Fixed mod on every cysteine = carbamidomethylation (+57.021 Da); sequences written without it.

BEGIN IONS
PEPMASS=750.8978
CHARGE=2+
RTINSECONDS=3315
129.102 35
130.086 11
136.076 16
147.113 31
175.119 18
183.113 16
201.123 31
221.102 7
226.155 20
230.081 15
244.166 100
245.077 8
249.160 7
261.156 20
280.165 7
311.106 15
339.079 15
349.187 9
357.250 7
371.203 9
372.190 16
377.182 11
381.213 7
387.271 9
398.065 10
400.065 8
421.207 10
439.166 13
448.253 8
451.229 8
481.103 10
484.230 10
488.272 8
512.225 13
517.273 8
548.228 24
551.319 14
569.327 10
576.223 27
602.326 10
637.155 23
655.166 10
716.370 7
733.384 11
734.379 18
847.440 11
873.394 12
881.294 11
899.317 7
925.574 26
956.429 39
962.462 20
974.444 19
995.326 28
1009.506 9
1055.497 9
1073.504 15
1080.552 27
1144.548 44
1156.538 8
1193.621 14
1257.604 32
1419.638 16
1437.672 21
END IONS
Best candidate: YM[+15.9949]QHPTVTVALPK
Probability correct: 0.99
Error: +0.3 ppm; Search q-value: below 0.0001; Neutral mass: 1499.781 Da
Marked peaks:
| m/z | ion |
|---|---|
| 129.102 | y1-H2O+ |
| 130.086 | y1-NH3+ |
| 136.076 | Imm-Y |
| 147.113 | y1+ |
| 226.155 | y2-H2O+ |
| 244.166 | y2+ |
| 311.106 | b2+ |
| 357.250 | y3+ |
| 439.166 | b3+ |
| 512.225 | b4-CH4SO+ |
| 548.228 | a4+ |
| 569.327 | int(PTVTVA) |
| 576.223 | b4+ |
| 873.394 | b7+ |
| 925.574 | y9+ |
| 956.429 | b8-H2O+ |
| 974.444 | b8+ |
| 1009.506 | b9-CH4SO+ |
| 1055.497 | b9-H2O+ |
| 1073.504 | b9+ |
| 1080.552 | b10-CH4SO+ |
| 1144.548 | b10+ |

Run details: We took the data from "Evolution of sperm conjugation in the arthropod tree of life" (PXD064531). The sample: organism: Cuerna striata; material: spermatostyles (pooled from several males); extract: SDS-PAGE gel slice, in-gel tryptic digest; fraction: gel slice 3. Digestion was done with trypsin. The mass spectrometer used for acquisition was Orbitrap Fusion Lumos.